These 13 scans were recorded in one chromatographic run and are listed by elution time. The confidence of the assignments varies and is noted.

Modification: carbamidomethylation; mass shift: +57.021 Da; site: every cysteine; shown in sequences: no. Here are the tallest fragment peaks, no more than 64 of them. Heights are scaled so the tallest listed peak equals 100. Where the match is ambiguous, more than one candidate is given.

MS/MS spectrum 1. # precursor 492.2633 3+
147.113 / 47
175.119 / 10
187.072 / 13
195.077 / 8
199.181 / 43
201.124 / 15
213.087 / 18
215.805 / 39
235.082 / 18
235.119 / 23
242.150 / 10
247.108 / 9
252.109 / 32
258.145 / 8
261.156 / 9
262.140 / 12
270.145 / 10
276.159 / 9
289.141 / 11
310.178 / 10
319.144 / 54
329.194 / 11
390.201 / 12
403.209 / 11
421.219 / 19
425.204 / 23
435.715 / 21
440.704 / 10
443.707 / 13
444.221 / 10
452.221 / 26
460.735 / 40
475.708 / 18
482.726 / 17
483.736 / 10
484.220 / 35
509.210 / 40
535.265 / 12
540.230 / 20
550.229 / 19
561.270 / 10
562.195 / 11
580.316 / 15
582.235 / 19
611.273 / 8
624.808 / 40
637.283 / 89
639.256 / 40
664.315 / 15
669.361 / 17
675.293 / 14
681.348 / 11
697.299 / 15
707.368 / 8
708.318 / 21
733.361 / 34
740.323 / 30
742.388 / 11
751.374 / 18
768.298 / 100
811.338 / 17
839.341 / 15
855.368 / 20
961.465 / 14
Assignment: LLSSLEWLM[Oxidation]PNR, probability 0.60; LRGRLTSQDWDK, probability 0.05; anything else, probability 0.35
The fragments do not clearly separate these candidates.
Assigned peaks (best match): y1 at 175.119, a2 at 199.181, y10(2+) at 624.808, y11(2+) at 681.348, y7 at 961.465

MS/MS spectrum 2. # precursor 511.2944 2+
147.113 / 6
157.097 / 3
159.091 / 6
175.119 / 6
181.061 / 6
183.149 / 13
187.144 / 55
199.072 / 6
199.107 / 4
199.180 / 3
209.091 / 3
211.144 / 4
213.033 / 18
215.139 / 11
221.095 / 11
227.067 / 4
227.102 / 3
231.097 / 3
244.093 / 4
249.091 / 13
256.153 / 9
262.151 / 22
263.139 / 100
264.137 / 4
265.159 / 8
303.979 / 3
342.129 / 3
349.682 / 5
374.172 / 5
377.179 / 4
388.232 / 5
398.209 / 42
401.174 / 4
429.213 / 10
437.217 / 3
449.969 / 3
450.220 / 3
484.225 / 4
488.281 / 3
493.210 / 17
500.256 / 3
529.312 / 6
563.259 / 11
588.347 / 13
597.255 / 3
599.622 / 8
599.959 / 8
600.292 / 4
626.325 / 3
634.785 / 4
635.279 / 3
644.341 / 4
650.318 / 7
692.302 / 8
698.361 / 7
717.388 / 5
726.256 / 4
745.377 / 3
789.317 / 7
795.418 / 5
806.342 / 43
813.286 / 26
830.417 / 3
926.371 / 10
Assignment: LLPPTPNNR, probability 0.90
Modified residues: none | Calculated monoisotopic mass: 1020.5716 Da | Error: +2.6 ppm | Backbone bonds with an ion: 4 of 8 | From protein: Collagen alpha-1(VI) chain (COL6A1, E1BI98) | Protein positions: 714-722 | Stretches of unproven order: P4-T5, P6-N8
Assigned peaks: y1 at 175.119, a2 at 199.180, y6(2+) at 349.682, y7(2+) at 398.209, y4 at 500.256, y6 at 698.361, y7 at 795.418

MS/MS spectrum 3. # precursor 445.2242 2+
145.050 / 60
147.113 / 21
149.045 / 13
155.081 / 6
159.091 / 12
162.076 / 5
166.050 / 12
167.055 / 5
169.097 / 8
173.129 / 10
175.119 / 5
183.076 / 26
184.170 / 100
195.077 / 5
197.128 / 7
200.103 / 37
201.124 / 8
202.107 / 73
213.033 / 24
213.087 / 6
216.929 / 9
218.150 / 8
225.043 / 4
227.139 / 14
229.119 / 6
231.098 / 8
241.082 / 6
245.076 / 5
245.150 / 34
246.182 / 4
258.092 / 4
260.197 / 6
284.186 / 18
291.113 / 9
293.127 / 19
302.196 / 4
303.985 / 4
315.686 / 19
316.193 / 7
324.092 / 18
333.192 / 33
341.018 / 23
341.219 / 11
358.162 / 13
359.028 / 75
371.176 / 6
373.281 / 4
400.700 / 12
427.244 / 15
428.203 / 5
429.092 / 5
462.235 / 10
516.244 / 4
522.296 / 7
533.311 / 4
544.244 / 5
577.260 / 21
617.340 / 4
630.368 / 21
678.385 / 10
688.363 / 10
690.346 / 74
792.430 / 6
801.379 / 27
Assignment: AQLDEWK, probability 0.99
Modified residues: none | Calculated monoisotopic mass: 888.4341 Da | Error: -0.3 ppm | Backbone bonds with an ion: 5 of 6 | From protein: RNA-binding protein 25 (RBM25, E1BHM5) | Protein positions: 167-173 | Stretches of unproven order: A1-Q2
Assigned peaks: y1 at 147.113, immonium W at 159.091, b2-17 at 183.076, b2 at 200.103, y2 at 333.192, LDE internal at 358.162, y6-18(2+) at 400.700, y3 at 462.235, LDEW internal at 544.244, y4 at 577.260, y5 at 690.346, y6-17 at 801.379

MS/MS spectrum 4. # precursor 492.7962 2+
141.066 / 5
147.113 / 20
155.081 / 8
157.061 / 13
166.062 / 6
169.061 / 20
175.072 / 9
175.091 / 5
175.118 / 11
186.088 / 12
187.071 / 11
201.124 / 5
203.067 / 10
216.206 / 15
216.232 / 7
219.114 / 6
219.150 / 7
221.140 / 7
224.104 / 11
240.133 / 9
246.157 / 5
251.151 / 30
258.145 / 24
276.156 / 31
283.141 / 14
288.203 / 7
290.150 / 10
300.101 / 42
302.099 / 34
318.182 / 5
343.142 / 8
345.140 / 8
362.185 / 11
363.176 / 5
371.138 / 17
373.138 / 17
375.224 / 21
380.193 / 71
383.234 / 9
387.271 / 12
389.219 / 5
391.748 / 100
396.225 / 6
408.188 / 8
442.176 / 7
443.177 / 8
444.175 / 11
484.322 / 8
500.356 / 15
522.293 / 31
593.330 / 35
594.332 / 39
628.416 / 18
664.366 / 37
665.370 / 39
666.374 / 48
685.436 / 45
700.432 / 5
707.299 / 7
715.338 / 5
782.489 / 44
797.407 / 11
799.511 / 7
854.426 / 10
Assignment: GQVINVLNK, probability 0.90
Modified residues: none | Calculated monoisotopic mass: 983.5764 Da | Error: +1.5 ppm | Backbone bonds with an ion: 3 of 8 | From protein: Intersectin-1 (ITSN1, A0A3Q1LQU1) | Protein positions: 1179-1187 | Stretches of unproven order: G1-Q2, I4-N8
Assigned peaks: y1 at 147.113, b2-17 at 169.061, b2 at 186.088, y7-17(2+) at 391.748, b6-18 at 593.330, b6-17 at 594.332, y6 at 700.432, y7-17 at 782.489, y7 at 799.511
Likely co-fragmented peptide: SDPGQLVLR (2+, m/z 492.78): y1 at 175.118, b2 at 203.067, y2 at 288.203, y3 at 387.271, y4 at 500.356, y5 at 628.416, y6 at 685.436

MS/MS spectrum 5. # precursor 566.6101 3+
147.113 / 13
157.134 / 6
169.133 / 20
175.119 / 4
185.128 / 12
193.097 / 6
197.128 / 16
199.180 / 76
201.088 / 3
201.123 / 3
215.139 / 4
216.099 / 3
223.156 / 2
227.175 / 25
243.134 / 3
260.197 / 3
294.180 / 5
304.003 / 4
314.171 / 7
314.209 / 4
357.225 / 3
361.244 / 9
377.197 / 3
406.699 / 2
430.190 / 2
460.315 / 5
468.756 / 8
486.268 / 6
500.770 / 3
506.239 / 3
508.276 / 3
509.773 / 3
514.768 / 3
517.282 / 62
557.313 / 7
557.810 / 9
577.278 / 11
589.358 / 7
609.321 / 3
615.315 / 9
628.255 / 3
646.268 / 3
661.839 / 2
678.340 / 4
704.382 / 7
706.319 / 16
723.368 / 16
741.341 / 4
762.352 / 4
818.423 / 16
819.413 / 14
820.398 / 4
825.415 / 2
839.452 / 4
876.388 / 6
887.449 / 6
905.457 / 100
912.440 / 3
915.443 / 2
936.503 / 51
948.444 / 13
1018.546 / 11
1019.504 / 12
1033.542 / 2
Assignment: RSLEEM[Oxidation]NVNTDVFK, probability 0.90
Modified residues: oxidation on M6 | Calculated monoisotopic mass: 1696.8090 Da | Error: -0.3 ppm | Backbone bonds with an ion: 11 of 13 | From protein: IKBKB interacting protein (IKBIP, A0AAA9RXF3) | Protein positions: 179-192 | Stretches of unproven order: R1-L3
Assigned peaks: y1 at 147.113, y3(2+) at 197.128, y2 at 294.180, b3 at 357.225, b4 at 486.268, y4 at 508.276, y5 at 609.321, b5 at 615.315, y6 at 723.368, b6 at 762.352, b7 at 876.388
Likely co-fragmented peptide: LLSNDEVTIK (2+, m/z 566.32): b2 at 227.175, y2 at 260.197, b3 at 314.209, y3 at 361.244, y4 at 460.315, y5 at 589.358, y6 at 704.382, y7 at 818.423, y8 at 905.457, y9 at 1018.546

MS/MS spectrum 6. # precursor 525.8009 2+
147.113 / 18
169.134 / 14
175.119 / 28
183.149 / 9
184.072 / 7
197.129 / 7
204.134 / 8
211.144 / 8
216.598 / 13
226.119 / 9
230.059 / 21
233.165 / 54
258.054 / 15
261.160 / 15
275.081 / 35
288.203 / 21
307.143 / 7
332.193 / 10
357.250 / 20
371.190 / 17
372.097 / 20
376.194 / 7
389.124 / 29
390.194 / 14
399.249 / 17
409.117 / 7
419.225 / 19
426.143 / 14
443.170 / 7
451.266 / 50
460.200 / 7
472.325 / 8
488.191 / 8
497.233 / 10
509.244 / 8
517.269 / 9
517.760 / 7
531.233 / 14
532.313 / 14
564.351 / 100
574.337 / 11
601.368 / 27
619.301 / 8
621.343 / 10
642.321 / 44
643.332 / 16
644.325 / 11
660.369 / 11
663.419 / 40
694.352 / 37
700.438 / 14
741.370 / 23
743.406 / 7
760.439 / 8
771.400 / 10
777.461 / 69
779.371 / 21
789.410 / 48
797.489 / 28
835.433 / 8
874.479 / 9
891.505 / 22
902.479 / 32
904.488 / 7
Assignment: RDPLPDPLK, probability 0.80; anything else, probability 0.20
Assigned peaks: y1 at 147.113, y3 at 357.250, b6 at 694.352, b8 at 904.488
Likely co-fragmented peptide: CNNVLYIR (2+, m/z 526.27): y1 at 175.119, b2 at 275.081, y2 at 288.203, b3 at 389.124, y3 at 451.266, b4 at 488.191, y4 at 564.351, y5 at 663.419, y6 at 777.461, y7 at 891.505

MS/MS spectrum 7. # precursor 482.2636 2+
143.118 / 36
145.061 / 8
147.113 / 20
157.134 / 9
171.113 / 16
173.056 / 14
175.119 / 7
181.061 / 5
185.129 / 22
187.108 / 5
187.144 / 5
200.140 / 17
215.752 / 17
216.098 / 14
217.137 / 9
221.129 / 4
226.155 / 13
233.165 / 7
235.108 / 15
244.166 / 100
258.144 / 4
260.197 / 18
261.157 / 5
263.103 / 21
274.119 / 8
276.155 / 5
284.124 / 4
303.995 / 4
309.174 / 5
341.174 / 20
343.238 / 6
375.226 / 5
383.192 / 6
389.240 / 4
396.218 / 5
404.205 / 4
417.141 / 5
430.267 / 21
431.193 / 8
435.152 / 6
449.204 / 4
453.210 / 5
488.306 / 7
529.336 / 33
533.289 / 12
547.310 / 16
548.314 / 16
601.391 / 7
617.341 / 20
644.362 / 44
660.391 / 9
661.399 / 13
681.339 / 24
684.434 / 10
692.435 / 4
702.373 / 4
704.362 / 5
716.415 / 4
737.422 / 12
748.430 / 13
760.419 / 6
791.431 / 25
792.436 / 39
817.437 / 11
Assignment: SQM[Oxidation]ILDLK, probability 0.90
Modified residues: oxidation on M3 | Calculated monoisotopic mass: 962.5107 Da | Error: +2.1 ppm | Backbone bonds with an ion: 6 of 7 | From protein: 4a-hydroxytetrahydrobiopterin dehydratase (TXNDC15, A0AAA9TYR8) | Protein positions: 350-357 | Stretches of unproven order: S1-Q2
Assigned peaks: y1 at 147.113, b2 at 216.098, y2 at 260.197, y3 at 375.226, y4 at 488.306, y5 at 601.391, y6-64 at 684.434, y6 at 748.430

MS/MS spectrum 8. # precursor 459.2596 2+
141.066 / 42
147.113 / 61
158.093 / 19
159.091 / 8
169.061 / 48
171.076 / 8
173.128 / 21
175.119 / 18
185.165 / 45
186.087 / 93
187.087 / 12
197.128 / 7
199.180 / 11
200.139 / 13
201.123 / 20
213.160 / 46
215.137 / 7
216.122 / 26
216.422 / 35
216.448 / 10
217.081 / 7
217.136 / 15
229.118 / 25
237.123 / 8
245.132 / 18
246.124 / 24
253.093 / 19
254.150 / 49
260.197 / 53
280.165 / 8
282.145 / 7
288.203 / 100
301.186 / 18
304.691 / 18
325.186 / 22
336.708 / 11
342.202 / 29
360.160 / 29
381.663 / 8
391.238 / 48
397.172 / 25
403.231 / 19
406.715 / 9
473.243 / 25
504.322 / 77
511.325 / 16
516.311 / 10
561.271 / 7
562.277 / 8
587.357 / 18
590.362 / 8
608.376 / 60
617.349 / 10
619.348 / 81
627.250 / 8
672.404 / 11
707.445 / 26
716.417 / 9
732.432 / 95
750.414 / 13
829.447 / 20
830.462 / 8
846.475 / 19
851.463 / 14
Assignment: ANLDIMIK, probability 0.99
Modified residues: none | Calculated monoisotopic mass: 916.5052 Da | Error: -0.6 ppm | Backbone bonds with an ion: 7 of 7 | Stretches of unproven order: none
Assigned peaks: y1 at 147.113, a2 at 158.093, b2-17 at 169.061, b2 at 186.087, y2 at 260.197, b3-17 at 282.145, LDI internal at 342.202, DIM internal at 360.160, y3 at 391.238, b4-17 at 397.172, LDIM internal at 473.243, y4 at 504.322, y5 at 619.348, y6 at 732.432, y7-17 at 829.447, y7 at 846.475
Likely co-fragmented peptide: SWDHTYALDIR (3+, m/z 459.56): y1 at 175.119, y2 at 288.203, y3 at 403.231, y4 at 516.311, b5 at 627.250, y6 at 750.414, y7 at 851.463

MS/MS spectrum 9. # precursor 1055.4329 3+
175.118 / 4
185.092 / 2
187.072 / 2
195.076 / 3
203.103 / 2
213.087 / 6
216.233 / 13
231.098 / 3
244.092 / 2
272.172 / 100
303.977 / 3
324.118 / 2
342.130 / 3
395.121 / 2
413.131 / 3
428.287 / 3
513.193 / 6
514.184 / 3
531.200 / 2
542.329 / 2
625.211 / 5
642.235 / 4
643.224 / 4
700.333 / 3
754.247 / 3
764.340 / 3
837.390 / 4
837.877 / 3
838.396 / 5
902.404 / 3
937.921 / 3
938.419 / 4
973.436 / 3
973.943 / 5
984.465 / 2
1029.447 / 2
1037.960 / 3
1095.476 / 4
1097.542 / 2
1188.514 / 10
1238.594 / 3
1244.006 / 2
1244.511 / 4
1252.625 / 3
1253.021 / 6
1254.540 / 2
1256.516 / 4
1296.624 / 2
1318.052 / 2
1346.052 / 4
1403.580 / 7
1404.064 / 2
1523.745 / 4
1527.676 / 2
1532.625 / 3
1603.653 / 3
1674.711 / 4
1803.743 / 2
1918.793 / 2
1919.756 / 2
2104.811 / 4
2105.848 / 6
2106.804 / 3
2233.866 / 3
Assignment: ETENGEEGEDEAAEFGEEDLFHQQGDPR, probability 0.99
Modified residues: none | Calculated monoisotopic mass: 3163.2763 Da | Error: +0.2 ppm | Backbone bonds with an ion: 18 of 27 | From protein: Lamin-B2 (LMNB2, F1MJI7) | Protein positions: 592-619 | Stretches of unproven order: E1-T2, E3-N4, G8-E9, G16-D19, Q23-D26
Assigned peaks: y1 at 175.118, GE internal at 187.072, a2 at 203.103, b2-18 at 213.087, b2 at 231.098, EN internal at 244.092, y2 at 272.172, b3-18 at 342.130, b5-18 at 513.193, b5-17 at 514.184, b5 at 531.200, b6-18 at 642.235, b6-17 at 643.224, y6 at 700.333, y13(2+) at 764.340, y7 at 837.390, y14(2+) at 837.877, y15(2+) at 902.404, y16(2+) at 937.921, y16(2+) isotope at 938.419, y17(2+) at 973.436, y17(2+) isotope at 973.943, y8 at 984.465, y18-17(2+) at 1029.447, y18(2+) at 1037.960, y19(2+) at 1095.476, y9 at 1097.542, y21(2+) at 1188.514, y22-18(2+) at 1244.006, y22-17(2+) at 1244.511, y22(2+) at 1253.021, y24(2+) at 1346.052, y13 at 1527.676

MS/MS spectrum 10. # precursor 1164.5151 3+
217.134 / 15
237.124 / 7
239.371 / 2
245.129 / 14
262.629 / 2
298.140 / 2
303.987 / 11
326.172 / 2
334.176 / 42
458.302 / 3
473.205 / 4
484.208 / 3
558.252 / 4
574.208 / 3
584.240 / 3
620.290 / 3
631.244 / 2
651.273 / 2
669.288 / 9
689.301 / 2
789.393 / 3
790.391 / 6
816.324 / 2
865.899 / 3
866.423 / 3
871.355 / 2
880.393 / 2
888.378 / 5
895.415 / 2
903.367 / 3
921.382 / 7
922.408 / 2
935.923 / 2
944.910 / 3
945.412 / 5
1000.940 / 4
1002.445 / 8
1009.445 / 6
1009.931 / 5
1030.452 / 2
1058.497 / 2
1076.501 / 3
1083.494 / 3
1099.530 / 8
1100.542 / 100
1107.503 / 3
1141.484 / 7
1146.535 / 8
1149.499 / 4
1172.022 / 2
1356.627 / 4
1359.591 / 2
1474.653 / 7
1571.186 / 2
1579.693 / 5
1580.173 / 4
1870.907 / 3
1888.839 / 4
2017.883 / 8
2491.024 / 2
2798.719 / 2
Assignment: TGGEGGDGPDVREEFASNIEPVEM[Oxidation]PEAGEGQPFA, probability 0.90
Modified residues: oxidation on M24 | Calculated monoisotopic mass: 3490.5107 Da | Error: +3.7 ppm | Backbone bonds with an ion: 10 of 33 | From protein: GAGE domain-containing protein (A0AAA9SJU1) | Protein positions: 75-108 | Stretches of unproven order: T1-D7, P9-N18, P21-V22, P25-Q31, F33-A34
Assigned peaks: y2 at 237.124, PEA internal at 298.140, EPV internal at 326.172, y3 at 334.176, PVEM[Oxidation] internal at 473.205, PEAGE internal at 484.208, b7 at 574.208, b8 at 631.244, b18(2+) at 888.378, b19-18(2+) at 935.923, b19(2+) at 944.910, b19(2+) isotope at 945.412, b20-17(2+) at 1000.940, y10 at 1002.445, b20(2+) at 1009.445, b22(2+) at 1107.503, y11 at 1149.499, b23(2+) at 1172.022, y13-18 at 1359.591, y14 at 1474.653, b31-17(2+) at 1571.186, b31(2+) at 1579.693, b19 at 1888.839, b20 at 2017.883

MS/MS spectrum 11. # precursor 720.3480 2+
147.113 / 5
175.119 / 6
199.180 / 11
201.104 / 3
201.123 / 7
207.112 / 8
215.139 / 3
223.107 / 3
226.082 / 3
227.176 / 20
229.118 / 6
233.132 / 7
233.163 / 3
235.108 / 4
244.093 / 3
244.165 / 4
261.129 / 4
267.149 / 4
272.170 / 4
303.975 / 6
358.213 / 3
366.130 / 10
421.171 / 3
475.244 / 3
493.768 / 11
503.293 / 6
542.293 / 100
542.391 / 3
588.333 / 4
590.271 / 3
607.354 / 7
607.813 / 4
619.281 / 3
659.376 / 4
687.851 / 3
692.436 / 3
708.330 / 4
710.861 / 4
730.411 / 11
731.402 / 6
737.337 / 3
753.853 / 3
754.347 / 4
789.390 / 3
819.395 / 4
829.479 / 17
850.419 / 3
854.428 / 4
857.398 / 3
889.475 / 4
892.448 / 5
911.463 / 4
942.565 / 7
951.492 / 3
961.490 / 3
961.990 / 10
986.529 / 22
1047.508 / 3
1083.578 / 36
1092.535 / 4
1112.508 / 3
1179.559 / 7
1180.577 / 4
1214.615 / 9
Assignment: M[Oxidation]LSAEALAEEFGR, probability 0.90
Modified residues: oxidation on M1 | Calculated monoisotopic mass: 1438.6762 Da | Error: +3.6 ppm | Backbone bonds with an ion: 6 of 12 | From protein: 5'-nucleotidase domain-containing protein 1 (NT5DC1, Q2TBU5) | Protein positions: 93-105 | Stretches of unproven order: M1-L2, A4-E5, A8-G12
Assigned peaks: y1 at 175.119, a2 at 233.132, b2 at 261.129, b6 at 619.281, y6 at 708.330, y8 at 892.448, y10 at 1092.535, y11 at 1179.559

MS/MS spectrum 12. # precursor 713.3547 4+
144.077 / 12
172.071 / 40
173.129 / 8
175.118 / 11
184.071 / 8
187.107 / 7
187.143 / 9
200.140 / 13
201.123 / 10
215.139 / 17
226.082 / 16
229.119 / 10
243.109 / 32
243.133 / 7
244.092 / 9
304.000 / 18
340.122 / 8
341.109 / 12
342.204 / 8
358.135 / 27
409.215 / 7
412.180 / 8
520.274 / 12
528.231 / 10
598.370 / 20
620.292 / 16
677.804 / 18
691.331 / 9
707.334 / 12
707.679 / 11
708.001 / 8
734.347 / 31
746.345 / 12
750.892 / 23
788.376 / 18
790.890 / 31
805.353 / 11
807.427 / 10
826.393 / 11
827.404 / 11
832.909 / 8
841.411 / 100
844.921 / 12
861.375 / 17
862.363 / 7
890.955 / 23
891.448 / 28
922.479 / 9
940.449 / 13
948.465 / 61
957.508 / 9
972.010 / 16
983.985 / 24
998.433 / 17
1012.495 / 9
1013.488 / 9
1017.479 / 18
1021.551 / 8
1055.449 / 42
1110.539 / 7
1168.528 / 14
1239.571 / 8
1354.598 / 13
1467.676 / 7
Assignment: LDTLVDNLSIDPSSGDVLVGCHPNGQK, probability 0.60; anything else, probability 0.40
Assigned peaks: a2 at 201.123, b2 at 229.119, y7-17(2+) at 412.180, y14(2+) at 734.347, y16(2+) at 826.393, y18(2+) at 940.449, y19(2+) at 983.985, y14 at 1467.676

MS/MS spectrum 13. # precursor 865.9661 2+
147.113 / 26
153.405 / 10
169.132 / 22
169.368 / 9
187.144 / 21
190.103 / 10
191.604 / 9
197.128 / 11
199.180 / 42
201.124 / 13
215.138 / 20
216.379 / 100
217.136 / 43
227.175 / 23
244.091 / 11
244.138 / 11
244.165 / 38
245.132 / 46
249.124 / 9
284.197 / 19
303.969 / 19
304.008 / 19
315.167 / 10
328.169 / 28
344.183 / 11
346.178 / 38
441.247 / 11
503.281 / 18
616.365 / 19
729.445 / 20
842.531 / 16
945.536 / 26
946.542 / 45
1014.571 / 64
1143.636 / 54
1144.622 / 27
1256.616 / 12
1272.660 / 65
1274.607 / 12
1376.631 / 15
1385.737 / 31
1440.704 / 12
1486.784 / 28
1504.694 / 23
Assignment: IMTLEEGDIILTGTPK, probability 0.99
Modified residues: none | Calculated monoisotopic mass: 1729.9172 Da | Error: +0.3 ppm | Backbone bonds with an ion: 11 of 15 | From protein: Oxaloacetate tautomerase FAHD1, mitochondrial (FAHD1, Q2HJ98) | Protein positions: 176-191 | Stretches of unproven order: I1-M2, G7-D8, T12-T14
Assigned peaks: y1 at 147.113, TL-28 internal at 187.144, TL-18 internal at 197.128, II-28 internal at 199.180, TL internal at 215.138, a2 at 217.136, II internal at 227.175, y2 at 244.165, b2 at 245.132, b3-18 at 328.169, TLE internal at 344.183, b3 at 346.178, b4-18 at 441.247, y5 at 503.281, y6 at 616.365, y7 at 729.445, y8 at 842.531, y10 at 1014.571, y11 at 1143.636, y12 at 1272.660, y13 at 1385.737, y14 at 1486.784

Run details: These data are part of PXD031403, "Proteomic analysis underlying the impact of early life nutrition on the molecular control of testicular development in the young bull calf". The biological source of the sample is Bos taurus. Recorded for this sample: material: testes parenchyma. Proteolytic enzyme: trypsin. For these measurements the instrument was Q Exactive and fragmentation was done by HCD.